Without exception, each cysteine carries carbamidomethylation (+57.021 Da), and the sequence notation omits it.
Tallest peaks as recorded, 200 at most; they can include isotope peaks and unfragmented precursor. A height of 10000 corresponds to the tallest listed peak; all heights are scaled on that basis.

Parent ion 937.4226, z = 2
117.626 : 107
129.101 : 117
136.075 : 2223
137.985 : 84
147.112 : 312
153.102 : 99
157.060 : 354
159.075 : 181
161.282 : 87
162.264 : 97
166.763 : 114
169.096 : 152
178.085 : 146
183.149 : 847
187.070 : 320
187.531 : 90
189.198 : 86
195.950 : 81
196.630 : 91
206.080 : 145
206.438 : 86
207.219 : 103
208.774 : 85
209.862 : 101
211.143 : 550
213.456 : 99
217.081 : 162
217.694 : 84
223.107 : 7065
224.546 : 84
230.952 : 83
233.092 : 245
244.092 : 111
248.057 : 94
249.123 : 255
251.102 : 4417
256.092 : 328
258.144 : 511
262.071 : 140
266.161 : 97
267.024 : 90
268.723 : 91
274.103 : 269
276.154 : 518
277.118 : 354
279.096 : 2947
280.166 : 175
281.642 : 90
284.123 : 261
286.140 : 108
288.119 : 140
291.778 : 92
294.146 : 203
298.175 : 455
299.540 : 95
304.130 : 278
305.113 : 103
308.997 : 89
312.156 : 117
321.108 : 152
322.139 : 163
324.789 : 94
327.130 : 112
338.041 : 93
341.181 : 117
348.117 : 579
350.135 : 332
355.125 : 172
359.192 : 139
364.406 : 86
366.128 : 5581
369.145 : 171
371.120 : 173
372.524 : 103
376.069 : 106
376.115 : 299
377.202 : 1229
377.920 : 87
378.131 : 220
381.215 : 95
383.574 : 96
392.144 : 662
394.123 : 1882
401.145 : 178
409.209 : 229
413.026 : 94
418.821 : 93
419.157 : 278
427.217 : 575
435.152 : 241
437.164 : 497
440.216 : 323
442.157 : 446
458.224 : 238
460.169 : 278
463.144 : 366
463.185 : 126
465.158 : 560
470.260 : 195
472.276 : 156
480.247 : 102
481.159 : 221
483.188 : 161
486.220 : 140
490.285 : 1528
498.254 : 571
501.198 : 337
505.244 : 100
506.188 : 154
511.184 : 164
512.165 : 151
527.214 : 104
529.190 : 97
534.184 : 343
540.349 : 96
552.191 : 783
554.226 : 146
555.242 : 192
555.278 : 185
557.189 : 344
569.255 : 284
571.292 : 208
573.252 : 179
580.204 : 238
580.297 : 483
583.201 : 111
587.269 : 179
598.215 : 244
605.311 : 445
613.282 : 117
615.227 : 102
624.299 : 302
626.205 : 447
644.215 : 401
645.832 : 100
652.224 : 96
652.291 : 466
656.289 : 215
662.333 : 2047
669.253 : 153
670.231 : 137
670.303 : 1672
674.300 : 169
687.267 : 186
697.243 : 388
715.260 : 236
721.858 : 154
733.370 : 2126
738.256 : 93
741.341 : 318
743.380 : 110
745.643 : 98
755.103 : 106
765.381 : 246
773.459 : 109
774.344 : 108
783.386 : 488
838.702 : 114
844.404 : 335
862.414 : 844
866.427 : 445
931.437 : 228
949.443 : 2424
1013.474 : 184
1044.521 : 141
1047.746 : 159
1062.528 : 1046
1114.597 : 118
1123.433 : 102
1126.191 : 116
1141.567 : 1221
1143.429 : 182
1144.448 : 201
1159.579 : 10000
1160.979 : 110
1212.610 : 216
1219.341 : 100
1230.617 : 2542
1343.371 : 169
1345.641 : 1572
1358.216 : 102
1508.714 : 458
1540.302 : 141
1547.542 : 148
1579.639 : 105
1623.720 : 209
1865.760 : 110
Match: SYDYDAPLSEAGDLTEK
How sure: very high, 99%
Chemical formula: C81H120N18O33; Bond coverage: 15 of 16; Precursor neutral mass: 1872.831 Da; Stretches of unproven order: S1-Y2
Ion assignments: {"147.112": "y1", "276.154": "y2", "377.202": "y3", "490.285": "y4", "605.311": "y5", "662.333": "y6", "733.370": "y7", "862.414": "y8", "949.443": "y9", "1062.528": "y10", "1159.579": "y11", "580.297": "y11(2+)", "1230.617": "y12", "1345.641": "y13", "1508.714": "y14", "1623.720": "y15", "251.102": "b2", "366.128": "b3", "529.190": "b4", "644.215": "b5", "715.260": "b6", "129.101": "y1-H2O", "258.144": "y2-H2O", "359.192": "y3-H2O", "472.276": "y4-H2O", "844.404": "y8-H2O", "931.437": "y9-H2O", "1044.521": "y10-H2O", "1141.567": "y11-H2O", "571.292": "y11-H2O(2+)", "1212.610": "y12-H2O", "233.092": "b2-H2O", "348.117": "b3-H2O", "511.184": "b4-H2O", "626.205": "b5-H2O", "697.243": "b6-H2O", "223.107": "a2", "501.198": "a4", "159.075": "internal-DA-CO", "169.096": "internal-AP", "183.149": "internal-PL-CO", "187.070": "internal-DA", "211.143": "internal-PL", "217.081": "internal-SE", "244.092": "internal-AGD", "279.096": "internal-YD", "280.166": "internal-PLS-H2O", "284.123": "internal-DAP", "286.140": "internal-GDL", "288.119": "internal-SEA", "298.175": "internal-PLS", "350.135": "internal-YDA", "394.123": "internal-DYD", "427.217": "internal-PLSE", "442.157": "internal-YDY", "465.158": "internal-DYDA", "498.254": "internal-PLSEA", "555.278": "internal-PLSEAG", "557.189": "internal-YDYD", "136.075": "immonium Y"}

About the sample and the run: The sample was obtained from Homo sapiens. Sample conditions: clinical group: histologically normal; time: adult; material: CD8+ T cells; extract: basic reversed-phase peptide fractionation; method: basic reversed-phase fractionation, LTQ Orbitrap Elite; fraction: 20. Note that fragmentation was by HCD.